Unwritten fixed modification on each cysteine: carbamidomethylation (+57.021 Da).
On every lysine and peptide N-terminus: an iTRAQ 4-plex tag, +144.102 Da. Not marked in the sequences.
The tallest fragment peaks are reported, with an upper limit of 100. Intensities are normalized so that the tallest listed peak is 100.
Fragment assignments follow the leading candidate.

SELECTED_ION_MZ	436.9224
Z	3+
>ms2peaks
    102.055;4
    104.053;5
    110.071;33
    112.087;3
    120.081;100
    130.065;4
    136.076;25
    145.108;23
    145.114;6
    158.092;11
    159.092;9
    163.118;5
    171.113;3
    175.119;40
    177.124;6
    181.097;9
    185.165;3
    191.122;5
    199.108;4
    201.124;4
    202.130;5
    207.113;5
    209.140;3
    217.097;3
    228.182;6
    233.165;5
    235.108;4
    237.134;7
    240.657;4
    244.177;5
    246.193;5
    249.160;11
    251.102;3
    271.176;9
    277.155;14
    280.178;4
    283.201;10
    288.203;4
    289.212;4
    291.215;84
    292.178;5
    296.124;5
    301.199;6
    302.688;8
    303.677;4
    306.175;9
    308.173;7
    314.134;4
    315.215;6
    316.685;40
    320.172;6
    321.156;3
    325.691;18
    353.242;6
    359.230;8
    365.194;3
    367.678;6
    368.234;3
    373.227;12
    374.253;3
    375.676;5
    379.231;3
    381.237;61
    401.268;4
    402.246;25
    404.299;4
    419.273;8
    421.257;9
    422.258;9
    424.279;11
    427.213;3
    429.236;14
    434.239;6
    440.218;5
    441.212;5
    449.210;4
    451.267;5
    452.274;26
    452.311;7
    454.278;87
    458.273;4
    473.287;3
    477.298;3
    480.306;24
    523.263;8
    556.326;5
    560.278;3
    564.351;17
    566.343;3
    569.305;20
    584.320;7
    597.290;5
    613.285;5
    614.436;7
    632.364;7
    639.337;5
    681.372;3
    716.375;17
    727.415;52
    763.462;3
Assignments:
291.215  y1
454.278  y2
569.305  y3
716.375  y4
277.155  y5+++
244.177  b1
381.237  b2
191.122  b2++
480.306  b3
240.657  b3++
353.242  a2
452.311  a3
209.140  internal-HV-CO
237.134  internal-HV
110.071  imm. H
120.081  imm. F
136.076  imm. Y
145.108  intact tag
Proposed sequence: VHVIFN(+0.98)YK, secure
Cleavages seen: 7 of 7
Neutral mass: 1307.745 Da

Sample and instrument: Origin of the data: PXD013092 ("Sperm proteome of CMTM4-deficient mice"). Species of origin: Mus musculus. Proteolytic enzyme: trypsin. Tandem mass spectra were obtained on Q Exactive.